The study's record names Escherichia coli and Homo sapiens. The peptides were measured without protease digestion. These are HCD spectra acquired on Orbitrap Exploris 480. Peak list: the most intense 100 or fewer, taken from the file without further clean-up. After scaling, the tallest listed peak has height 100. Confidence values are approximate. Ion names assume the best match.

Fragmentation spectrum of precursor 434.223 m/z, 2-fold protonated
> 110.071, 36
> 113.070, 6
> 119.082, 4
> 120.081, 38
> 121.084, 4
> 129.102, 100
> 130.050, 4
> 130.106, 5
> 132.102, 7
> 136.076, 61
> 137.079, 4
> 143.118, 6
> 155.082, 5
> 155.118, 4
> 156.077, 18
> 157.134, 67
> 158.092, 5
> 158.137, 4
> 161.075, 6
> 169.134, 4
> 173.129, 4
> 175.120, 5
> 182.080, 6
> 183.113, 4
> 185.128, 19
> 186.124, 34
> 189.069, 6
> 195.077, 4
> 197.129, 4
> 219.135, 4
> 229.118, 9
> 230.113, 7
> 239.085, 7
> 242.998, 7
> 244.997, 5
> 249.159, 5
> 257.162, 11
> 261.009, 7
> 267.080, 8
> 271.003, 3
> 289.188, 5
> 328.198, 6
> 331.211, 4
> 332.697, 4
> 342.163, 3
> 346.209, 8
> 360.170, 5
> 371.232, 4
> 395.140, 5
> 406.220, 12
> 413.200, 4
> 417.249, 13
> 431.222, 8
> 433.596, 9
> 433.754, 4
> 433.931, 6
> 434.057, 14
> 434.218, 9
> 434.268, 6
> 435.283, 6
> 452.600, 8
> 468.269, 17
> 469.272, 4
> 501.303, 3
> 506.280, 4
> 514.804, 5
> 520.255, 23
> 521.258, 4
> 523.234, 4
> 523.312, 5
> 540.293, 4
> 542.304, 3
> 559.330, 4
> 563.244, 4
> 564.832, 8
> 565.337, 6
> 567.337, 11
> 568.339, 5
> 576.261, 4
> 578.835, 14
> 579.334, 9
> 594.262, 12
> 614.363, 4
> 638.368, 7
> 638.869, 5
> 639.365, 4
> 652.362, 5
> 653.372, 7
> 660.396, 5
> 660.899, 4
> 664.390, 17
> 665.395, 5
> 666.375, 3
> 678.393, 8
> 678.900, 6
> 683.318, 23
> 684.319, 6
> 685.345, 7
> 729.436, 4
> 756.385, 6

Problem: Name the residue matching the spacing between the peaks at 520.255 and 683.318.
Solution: The gap equals 163.063 and corresponds to tyrosine (Y), which has a residue mass of 163.063.

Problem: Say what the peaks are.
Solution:
| m/z | ion |
|---|---|
| 157.134 | a2 |
| 136.076 | Y immonium |
| 683.318 | y7 |
| 520.255 | y6 |
| 185.128 | b2 |
| 417.249 | y5 |
| 257.162 | int. AGK |
| 346.209 | y4 |
| 684.319 | y7 isotope |
| 328.198 | y4-H2O |
| 289.188 | y3 |
| 360.170 | int. CAGK |
| 395.140 | int. YCAG |
| 137.079 | Y immonium isotope |
| 158.137 | a2 isotope |
| 521.258 | y6 isotope |
| 342.163 | y7^2+ |

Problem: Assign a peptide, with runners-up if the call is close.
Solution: {"ALYCAGKAA": "99%"}

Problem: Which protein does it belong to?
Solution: Sepiapterin reductase (SPR, P35270, Homo sapiens), residues 168 to 176.

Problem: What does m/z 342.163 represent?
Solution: mz=342.163; ion=y7^2+; description=the last 7 residues (YCAGKAA), charge 2+